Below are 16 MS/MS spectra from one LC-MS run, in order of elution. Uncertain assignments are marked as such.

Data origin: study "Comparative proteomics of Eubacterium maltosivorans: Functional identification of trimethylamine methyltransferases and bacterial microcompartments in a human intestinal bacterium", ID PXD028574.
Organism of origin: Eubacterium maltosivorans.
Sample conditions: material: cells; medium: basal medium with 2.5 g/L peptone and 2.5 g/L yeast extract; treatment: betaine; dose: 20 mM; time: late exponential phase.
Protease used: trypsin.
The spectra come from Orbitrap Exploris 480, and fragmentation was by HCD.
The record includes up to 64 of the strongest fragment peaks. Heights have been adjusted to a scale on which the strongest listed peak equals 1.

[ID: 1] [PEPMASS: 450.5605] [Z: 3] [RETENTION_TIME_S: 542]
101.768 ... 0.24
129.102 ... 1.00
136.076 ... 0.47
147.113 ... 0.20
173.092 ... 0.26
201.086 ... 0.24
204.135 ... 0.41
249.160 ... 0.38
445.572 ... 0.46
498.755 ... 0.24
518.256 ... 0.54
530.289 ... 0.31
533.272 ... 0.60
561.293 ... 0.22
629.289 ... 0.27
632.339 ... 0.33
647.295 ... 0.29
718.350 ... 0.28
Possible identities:
1) KFDAAVAEGDQAK, 90%
Chemical formula: C58H92N16O21 | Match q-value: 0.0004 | Source protein: Small ribosomal subunit protein bS20 (rpsT, A0A4P9CCE3) | Protein positions: 34-46
What each peak is: {"y(1)": 147.113, "y(5)": 518.256, "y(6)": 647.295, "y(7)": 718.350, "b(5)": 533.272, "b(6)": 632.339, "y(1)-H2O": 129.102, "y(6)-H2O": 629.289}

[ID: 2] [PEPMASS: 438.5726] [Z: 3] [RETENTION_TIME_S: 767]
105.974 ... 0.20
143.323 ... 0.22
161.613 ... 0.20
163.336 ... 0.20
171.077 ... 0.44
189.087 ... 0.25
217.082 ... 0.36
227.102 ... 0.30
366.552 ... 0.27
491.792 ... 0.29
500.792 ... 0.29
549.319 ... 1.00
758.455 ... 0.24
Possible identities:
1) TDPELVKENIR, 90%
Chemical formula: C56H96N16O20 | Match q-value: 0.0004 | Source protein: Serine--tRNA ligase (CPZ25_006540, A0A4P9C692) | Protein positions: 9-19
What each peak is: {"y(6)": 758.455, "y(8)++": 500.792, "y(9)++": 549.319, "b(2)": 217.082, "y(8)-H2O++": 491.792, "a(2)": 189.087, "PE internal": 227.102}

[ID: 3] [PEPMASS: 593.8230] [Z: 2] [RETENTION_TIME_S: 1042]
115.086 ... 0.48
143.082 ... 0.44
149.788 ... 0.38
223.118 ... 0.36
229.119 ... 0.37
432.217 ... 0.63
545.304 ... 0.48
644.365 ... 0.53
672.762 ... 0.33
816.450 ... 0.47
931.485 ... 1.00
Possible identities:
1) AAIDTAVLGNGGK, 99%
Chemical formula: C50H87N15O18 | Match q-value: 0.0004 | Source protein: Phage major capsid protein (CPZ25_007030, A0A4P9C6I5) | Protein positions: 11-23
What each peak is: {"y(5)": 432.217, "y(6)": 545.304, "y(7)": 644.365, "y(9)": 816.450, "y(10)": 931.485, "b(2)": 143.082, "a(2)": 115.086, "ID internal": 229.119}

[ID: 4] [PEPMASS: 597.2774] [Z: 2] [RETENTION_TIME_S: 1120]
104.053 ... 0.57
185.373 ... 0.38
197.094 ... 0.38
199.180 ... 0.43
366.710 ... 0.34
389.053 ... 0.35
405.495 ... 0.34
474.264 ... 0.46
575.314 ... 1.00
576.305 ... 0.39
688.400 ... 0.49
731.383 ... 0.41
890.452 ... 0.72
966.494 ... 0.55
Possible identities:
1) GDMDSITIGER, 90%
Chemical formula: C47H80N14O20S | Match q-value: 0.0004 | Source protein: Gamma carbonic anhydrase family protein (CPZ25_015225, A0A4P9CD02) | Protein positions: 34-44
What each peak is: {"y(4)": 474.264, "y(5)": 575.314, "y(6)": 688.400, "y(8)": 890.452, "immonium M": 104.053}

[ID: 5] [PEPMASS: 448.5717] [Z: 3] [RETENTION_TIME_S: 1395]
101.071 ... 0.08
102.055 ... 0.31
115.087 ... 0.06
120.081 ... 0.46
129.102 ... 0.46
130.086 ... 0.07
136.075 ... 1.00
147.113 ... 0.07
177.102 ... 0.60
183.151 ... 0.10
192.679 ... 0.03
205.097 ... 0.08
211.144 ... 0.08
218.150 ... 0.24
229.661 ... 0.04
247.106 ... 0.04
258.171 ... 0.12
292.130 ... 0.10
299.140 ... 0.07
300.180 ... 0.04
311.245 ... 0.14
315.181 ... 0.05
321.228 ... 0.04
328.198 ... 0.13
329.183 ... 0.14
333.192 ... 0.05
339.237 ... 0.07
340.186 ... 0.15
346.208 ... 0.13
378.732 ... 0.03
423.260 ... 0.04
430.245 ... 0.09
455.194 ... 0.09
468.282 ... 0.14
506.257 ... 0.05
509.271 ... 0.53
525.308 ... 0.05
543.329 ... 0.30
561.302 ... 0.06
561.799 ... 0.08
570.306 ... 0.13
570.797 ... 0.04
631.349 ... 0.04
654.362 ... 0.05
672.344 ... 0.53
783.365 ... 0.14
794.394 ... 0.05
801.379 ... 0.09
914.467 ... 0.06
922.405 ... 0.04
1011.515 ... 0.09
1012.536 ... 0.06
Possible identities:
1) GFKPLEYYQAK, 99%
Chemical formula: C65H94N14O17 | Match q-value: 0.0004 | Source protein: M18 family aminopeptidase (CPZ25_005430, A0A4P9C837) | Protein positions: 67-77
What each peak is: {"y(1)": 147.113, "y(2)": 218.150, "y(3)": 346.208, "y(4)": 509.271, "y(6)": 801.379, "y(7)": 914.467, "y(8)": 1011.515, "y(8)++": 506.257, "y(9)++": 570.306, "b(2)": 205.097, "b(3)": 333.192, "b(4)": 430.245, "b(5)": 543.329, "y(1)-H2O": 129.102, "y(1)-NH3": 130.086, "y(3)-H2O": 328.198, "y(3)-NH3": 329.183, "y(6)-H2O": 783.365, "y(9)-H2O++": 561.302, "y(9)-NH3++": 561.799, "b(3)-H2O": 315.181, "b(6)-H2O": 654.362, "a(2)": 177.102, "PL-CO internal": 183.151, "PL internal": 211.144, "YQ internal": 292.130, "KPL internal": 339.237, "PLE internal": 340.186, "YYQ internal": 455.194, "KPLE internal": 468.282, "immonium Q": 101.071, "immonium E": 102.055, "immonium F": 120.081, "immonium Y": 136.075}

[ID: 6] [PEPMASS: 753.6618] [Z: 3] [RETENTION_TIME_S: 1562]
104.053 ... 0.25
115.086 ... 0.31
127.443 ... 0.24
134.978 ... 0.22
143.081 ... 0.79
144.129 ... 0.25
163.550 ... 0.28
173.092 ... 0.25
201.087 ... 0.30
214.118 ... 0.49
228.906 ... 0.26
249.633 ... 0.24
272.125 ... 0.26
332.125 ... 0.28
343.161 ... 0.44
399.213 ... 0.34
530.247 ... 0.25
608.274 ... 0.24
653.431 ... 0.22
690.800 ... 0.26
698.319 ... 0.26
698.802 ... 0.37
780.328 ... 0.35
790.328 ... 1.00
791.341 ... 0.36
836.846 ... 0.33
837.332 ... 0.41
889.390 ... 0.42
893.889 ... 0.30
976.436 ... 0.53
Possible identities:
1) AAAEMLNYGGTGM[Oxidation]SVMEMSHR, 85%
Chemical formula: C91H147N27O32S4 | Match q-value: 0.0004 | Source protein: Phosphoserine aminotransferase (serC, A0A4P9CB50) | Protein positions: 22-42
What each peak is: {"y(3)": 399.213, "y(4)": 530.247, "y(6)": 790.328, "y(7)": 889.390, "y(8)": 976.436, "y(15)++": 836.846, "b(2)": 143.081, "b(3)": 214.118, "b(4)": 343.161, "a(2)": 115.086, "AE-CO internal": 173.092, "AE internal": 201.087, "AAE internal": 272.125, "AEM internal": 332.125, "immonium M": 104.053}

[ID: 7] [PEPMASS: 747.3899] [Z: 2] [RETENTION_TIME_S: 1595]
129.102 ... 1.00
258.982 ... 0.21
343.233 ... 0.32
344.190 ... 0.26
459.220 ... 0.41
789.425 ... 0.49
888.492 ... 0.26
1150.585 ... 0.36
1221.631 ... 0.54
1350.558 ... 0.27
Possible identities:
1) SGKADFVLTGNWAK, 90%
Chemical formula: C68H104N18O20 | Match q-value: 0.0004 | Source protein: Phosphoserine aminotransferase (serC, A0A4P9CB50) | Protein positions: 91-104
What each peak is: {"y(7)": 789.425, "y(8)": 888.492, "y(10)": 1150.585, "y(11)": 1221.631, "b(4)": 344.190, "b(5)": 459.220, "y(1)-H2O": 129.102}

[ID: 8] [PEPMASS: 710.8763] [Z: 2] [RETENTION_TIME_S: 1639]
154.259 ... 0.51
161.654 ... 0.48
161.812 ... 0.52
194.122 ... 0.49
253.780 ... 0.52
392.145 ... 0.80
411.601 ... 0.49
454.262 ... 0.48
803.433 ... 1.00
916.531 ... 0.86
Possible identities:
1) FEDLLNLDSARK, 90%
Chemical formula: C62H101N17O21 | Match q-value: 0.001 | Source protein: Adenylosuccinate synthetase (purA, A0A4P9C7V0) | Protein positions: 144-155
What each peak is: {"y(7)": 803.433, "y(8)": 916.531, "b(3)": 392.145}

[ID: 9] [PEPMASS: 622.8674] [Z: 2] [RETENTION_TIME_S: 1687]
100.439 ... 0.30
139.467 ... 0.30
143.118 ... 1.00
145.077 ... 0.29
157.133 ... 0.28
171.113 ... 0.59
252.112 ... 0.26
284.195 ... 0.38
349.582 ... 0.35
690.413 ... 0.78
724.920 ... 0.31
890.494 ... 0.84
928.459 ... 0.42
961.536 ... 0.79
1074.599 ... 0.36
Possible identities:
1) AVLAAEPLYGLK, 90%
Chemical formula: C59H97N13O16 | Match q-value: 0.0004 | Source protein: Peptidase S58 family protein (CPZ25_009640, A0A2A5T8F0) | Protein positions: 304-315
What each peak is: {"y(6)": 690.413, "y(8)": 890.494, "y(9)": 961.536, "y(10)": 1074.599, "b(2)": 171.113, "b(3)": 284.195, "a(2)": 143.118}

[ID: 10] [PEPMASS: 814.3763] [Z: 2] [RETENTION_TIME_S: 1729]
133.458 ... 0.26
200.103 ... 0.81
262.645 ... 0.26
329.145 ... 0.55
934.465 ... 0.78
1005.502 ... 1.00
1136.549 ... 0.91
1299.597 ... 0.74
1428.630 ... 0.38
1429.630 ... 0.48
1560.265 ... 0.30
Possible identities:
1) AQEYMAMDSLEIAR, 90%
Chemical formula: C68H110N18O24S2 | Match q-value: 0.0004 | Source protein: Propanediol dehydratase large subunit PduC (pduC, A0A4P9C890) | Protein positions: 76-89
What each peak is: {"y(8)": 934.465, "y(9)": 1005.502, "y(10)": 1136.549, "y(11)": 1299.597, "b(2)": 200.103, "b(3)": 329.145}

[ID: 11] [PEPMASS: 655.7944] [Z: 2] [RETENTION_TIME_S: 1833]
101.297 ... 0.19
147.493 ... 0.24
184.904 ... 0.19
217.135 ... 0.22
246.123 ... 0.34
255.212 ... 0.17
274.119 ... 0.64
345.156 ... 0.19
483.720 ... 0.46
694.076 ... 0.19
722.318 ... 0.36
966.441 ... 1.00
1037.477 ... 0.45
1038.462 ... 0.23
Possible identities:
1) SWAPFSAMEER, 90%
Chemical formula: C58H83N15O18S | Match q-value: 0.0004 | Source protein: Knotted carbamoyltransferase YgeW (ygeW, A0A2A5TGF1) | Protein positions: 272-282
What each peak is: {"y(6)": 722.318, "y(8)": 966.441, "y(8)++": 483.720, "y(9)": 1037.477, "b(2)": 274.119, "b(3)": 345.156, "a(2)": 246.123}

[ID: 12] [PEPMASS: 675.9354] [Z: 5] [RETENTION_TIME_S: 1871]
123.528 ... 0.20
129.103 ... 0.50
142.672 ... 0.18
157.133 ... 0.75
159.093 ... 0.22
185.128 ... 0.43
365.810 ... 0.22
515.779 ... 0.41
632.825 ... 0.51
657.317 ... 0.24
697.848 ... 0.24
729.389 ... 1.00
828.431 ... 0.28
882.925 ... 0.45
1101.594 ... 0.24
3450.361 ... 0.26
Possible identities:
1) ALEMKPLETQENQVANWEYATTVPVKDDR, 60%
What each peak is: {"y(6)": 729.389, "y(9)++": 515.779, "y(10)": 1101.594, "y(11)++": 632.825, "y(15)++": 882.925, "b(2)": 185.128, "a(2)": 157.133, "immonium W": 159.093}

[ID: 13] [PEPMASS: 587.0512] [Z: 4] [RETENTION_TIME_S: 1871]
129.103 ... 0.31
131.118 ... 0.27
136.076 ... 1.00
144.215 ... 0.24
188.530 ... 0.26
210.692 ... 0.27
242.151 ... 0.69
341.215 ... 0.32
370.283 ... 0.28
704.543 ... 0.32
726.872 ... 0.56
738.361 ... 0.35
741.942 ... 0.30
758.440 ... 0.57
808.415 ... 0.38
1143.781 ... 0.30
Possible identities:
1) LQVYPEYWEEHLPEGSKLK, 90%
Chemical formula: C110H161N25O32 | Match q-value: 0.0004 | Source protein: Glycerol-3-phosphate dehydrogenase (CPZ25_007525, A0A4P9C951) | Protein positions: 118-136
What each peak is: {"y(7)": 758.440, "y(12)++": 726.872, "y(13)++": 808.415, "b(2)": 242.151, "b(3)": 341.215, "y(1)-H2O": 129.103, "y(3)-H2O": 370.283, "immonium Y": 136.076}

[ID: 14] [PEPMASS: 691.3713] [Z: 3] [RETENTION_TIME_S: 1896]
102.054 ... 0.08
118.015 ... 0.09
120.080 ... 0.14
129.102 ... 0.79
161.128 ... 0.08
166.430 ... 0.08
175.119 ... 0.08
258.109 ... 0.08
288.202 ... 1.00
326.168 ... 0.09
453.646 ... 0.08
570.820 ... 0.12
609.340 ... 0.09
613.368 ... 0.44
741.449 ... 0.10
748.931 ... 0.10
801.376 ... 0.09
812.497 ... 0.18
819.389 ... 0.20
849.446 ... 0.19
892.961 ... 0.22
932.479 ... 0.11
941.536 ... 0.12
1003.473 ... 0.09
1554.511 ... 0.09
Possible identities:
1) [Acetyl]-GFKSDIEIAQEAKPLDIR, 99%
Chemical formula: C92H150N24O30 | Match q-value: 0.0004 | Source protein: Formate--tetrahydrofolate ligase (fhs, A0A4P9C900) | Protein positions: 2-19
What each peak is: {"y(1)": 175.119, "y(2)": 288.202, "y(5)": 613.368, "y(6)": 741.449, "y(7)": 812.497, "y(8)": 941.536, "y(10)++": 570.820, "y(15)++": 849.446, "y(16)+++": 609.340, "b(7)": 819.389, "b(8)": 932.479, "b(16)++": 892.961, "b(7)-H2O": 801.376, "QE internal": 258.109, "PLD internal": 326.168, "immonium E": 102.054, "immonium F": 120.080}

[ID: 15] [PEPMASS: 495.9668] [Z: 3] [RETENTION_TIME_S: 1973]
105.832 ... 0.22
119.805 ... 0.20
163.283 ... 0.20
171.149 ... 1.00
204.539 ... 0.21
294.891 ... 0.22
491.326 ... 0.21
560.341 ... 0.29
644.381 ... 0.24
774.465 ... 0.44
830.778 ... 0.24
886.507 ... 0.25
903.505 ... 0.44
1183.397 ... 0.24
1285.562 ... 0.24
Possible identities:
1) VVLGTLETIADKVK, 90%
Chemical formula: C67H120N16O21 | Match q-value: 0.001 | Source protein: Precorrin-4 C(11)-methyltransferase (cobM, A0A4P9CBD3) | Protein positions: 201-214
What each peak is: {"y(5)": 560.341, "y(7)": 774.465, "y(8)": 903.505, "y(12)++": 644.381, "a(2)": 171.149}

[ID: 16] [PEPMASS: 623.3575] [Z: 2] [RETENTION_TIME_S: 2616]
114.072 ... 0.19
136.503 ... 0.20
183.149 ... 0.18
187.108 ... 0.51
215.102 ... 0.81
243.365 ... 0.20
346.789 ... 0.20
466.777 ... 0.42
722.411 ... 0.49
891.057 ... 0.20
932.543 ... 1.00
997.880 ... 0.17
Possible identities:
1) DVVPLVTDLFK, 90%
Chemical formula: C59H96N12O17 | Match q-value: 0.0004 | Source protein: S-ribosylhomocysteine lyase (CPZ25_007310, A0A4P9C6U7) | Protein positions: 97-107
What each peak is: {"y(6)": 722.411, "y(8)": 932.543, "y(8)++": 466.777, "b(2)": 215.102, "a(2)": 187.108}